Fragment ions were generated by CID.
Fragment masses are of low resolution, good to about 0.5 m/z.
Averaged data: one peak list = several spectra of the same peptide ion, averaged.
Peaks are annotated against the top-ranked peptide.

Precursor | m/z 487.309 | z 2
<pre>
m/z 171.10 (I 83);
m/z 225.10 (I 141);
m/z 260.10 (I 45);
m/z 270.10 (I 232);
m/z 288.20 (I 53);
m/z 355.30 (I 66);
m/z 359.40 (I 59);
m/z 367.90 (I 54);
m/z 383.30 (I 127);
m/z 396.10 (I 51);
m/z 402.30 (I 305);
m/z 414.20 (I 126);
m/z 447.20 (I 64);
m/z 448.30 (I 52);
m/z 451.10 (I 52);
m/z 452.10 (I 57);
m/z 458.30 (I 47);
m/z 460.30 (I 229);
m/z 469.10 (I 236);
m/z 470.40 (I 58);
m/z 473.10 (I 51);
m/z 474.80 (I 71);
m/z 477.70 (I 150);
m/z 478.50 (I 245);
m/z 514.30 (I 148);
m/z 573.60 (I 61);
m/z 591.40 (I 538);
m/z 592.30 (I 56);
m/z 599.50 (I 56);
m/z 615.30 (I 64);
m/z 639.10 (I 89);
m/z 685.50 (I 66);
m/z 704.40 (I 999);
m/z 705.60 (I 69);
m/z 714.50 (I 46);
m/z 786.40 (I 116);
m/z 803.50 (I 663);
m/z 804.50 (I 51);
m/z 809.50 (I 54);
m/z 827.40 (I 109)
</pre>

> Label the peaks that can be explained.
{"704.40": "y6", "803.50": "y7", "591.40": "y5", "402.30": "y7++", "478.50": "precursor-H2O++", "270.10": "b3", "460.30": "y4", "514.30": "b5", "383.30": "b4", "786.40": "y7-NH3", "827.40": "b8", "171.10": "b2", "705.60": "y6 iso1", "355.30": "a4", "615.30": "b6", "359.40": "y3", "592.30": "y5 iso1", "809.50": "b8-H2O", "804.50": "y7 iso1", "714.50": "b7", "260.10": "y2"}

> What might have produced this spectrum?
GLVIMTVLK (0.99)

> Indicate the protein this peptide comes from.
SH3 domain-containing protein PJ696.02 (SPAPJ696.02, Q9URW6), residues 48 to 56.